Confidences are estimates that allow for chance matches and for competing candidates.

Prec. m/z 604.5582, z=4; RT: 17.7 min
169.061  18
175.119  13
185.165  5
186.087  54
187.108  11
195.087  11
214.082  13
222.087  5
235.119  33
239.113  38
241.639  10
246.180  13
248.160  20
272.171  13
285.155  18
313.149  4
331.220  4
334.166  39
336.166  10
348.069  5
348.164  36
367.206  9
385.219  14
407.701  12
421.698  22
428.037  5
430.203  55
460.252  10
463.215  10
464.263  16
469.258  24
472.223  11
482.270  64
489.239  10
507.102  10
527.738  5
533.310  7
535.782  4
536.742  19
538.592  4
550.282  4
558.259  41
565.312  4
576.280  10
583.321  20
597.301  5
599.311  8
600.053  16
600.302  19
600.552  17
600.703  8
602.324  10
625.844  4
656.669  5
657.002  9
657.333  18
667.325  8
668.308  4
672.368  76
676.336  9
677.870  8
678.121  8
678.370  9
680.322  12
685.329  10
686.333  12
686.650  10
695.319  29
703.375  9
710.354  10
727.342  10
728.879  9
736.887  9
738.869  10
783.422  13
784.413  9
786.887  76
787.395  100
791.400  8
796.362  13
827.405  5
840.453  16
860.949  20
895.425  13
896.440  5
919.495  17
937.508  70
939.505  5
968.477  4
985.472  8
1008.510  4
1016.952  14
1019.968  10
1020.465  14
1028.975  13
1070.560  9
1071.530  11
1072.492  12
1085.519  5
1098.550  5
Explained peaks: 246.180 = y2 +VK, 367.206 = y7^2, 672.368 = y12^2, 736.887 = y13^2 +E, 860.949 = y15^2 +FT, 430.203 = b4, 558.259 = b5 +Q, 695.319 = b6 +H, 348.164 = b6^2, 421.698 = b7^2 +F, 472.223 = b8^2 +T, 1072.492 = b9 +E, 536.742 = b9^2, 985.472 = b17^2, 1028.975 = b18^2 +S, 1085.519 = b19^2 +L, 463.215 = b8-H2O^2, 527.738 = b9-H2O^2, 1019.968 = b18-H2O^2, 1020.465 = b18-NH3^2, 667.325 = a6, 600.053 = p-H2O^4, 600.302 = p-NH3^4, 600.552 = p-NH3^4 isotope
Best candidate: SRADQHFTEPPPRYSEASLVK (0.99)
Mods: none; Theoretical neutral mass: 2414.1979 Da; Source protein: DNA topoisomerase 1 (topA, A0A0H3CA12); Protein positions: 452-472; Species: Caulobacter vibrioides; Neutral mass: 2414.204 Da; Stretches of unproven order: S1-D4, P10-Y14, S15-A17, V20-K21

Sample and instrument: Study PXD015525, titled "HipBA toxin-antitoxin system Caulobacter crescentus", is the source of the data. Source species: Caulobacter vibrioides NA1000. Cells lysed by pressure disruption, TCA/acetone protein precipitation, Lys-C/trypsin digestion, SCX fractionation, Fe-IMAC phosphopeptide enrichment; nano-LC C18 reversed phase, Q Exactive data-dependent MS/MS, positive mode. Experimental condition: strain: NA1000; material: cells; genotype: wild type; time: exponential phase; medium: PYE; extract: SCX fraction, IMAC phosphopeptide enrichment. The digesting enzyme was trypsin. Which instrument and fragmentation? Q Exactive and HCD.